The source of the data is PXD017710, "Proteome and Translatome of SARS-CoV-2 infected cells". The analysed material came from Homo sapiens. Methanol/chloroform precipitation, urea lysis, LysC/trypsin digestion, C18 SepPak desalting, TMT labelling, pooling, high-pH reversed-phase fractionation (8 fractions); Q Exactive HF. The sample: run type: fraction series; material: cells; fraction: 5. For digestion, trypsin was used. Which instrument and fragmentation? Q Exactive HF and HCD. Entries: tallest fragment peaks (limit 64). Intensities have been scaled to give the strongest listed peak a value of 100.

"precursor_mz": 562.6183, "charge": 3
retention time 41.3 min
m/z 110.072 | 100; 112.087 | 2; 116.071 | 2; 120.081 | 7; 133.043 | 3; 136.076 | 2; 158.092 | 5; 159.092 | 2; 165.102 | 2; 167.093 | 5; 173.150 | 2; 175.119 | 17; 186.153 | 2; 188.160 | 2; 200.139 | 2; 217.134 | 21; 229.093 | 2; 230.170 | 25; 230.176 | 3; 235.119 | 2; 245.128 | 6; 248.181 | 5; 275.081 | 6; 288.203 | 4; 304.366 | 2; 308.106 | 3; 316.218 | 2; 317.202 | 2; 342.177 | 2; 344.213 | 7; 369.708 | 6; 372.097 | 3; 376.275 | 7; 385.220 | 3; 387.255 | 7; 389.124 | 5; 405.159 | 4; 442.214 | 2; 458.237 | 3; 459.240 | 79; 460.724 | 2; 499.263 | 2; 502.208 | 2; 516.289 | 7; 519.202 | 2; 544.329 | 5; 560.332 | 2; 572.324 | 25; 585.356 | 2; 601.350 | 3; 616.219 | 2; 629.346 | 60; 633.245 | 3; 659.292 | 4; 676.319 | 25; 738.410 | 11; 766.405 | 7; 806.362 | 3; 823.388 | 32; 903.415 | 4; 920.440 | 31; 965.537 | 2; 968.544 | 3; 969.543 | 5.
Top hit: [TMT6plex]-NDLGHPFC[Carbamidomethyl]NNLR - firm, 99%
Molecular formula: C69[13C]4H113N22[15N]O21S
Monoisotopic mass: 1684.8307 Da
Precursor error: +1.4 ppm
Intensity explained: 88%
Bond coverage: 10 of 11
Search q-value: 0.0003
Protein match: Glycogen debranching enzyme (AGL, P35573)
Location: 950-961
Taxon: Homo sapiens
Neutral mass: 1684.833 Da
Fragment matches:
175.119	y1
288.203	y2
516.289	y4
676.319	y5
823.388	y6
920.440	y7
460.724	y7 2+
344.213	b1
459.240	b2
572.324	b3
629.346	b4
766.405	b5
158.092	y1-NH3
385.220	y3-NH3
499.263	y4-NH3
659.292	y5-NH3
806.362	y6-NH3
903.415	y7-NH3
442.214	b2-NH3
316.218	a1
544.329	a3
601.350	a4
738.410	a5
217.134	PF-CO internal
229.093	NN internal
235.119	HP internal
245.128	PF internal
275.081	C[Carbamidomethyl]N internal
308.106	FC[Carbamidomethyl] internal
342.177	NNL internal
389.124	C[Carbamidomethyl]NN internal
405.159	PFC[Carbamidomethyl] internal
502.208	C[Carbamidomethyl]NNL internal
519.202	PFC[Carbamidomethyl]N internal
633.245	PFC[Carbamidomethyl]NN internal
110.072	imm H
112.087	imm R-NH3
120.081	imm F
133.043	imm C(cam)
230.170	tag ion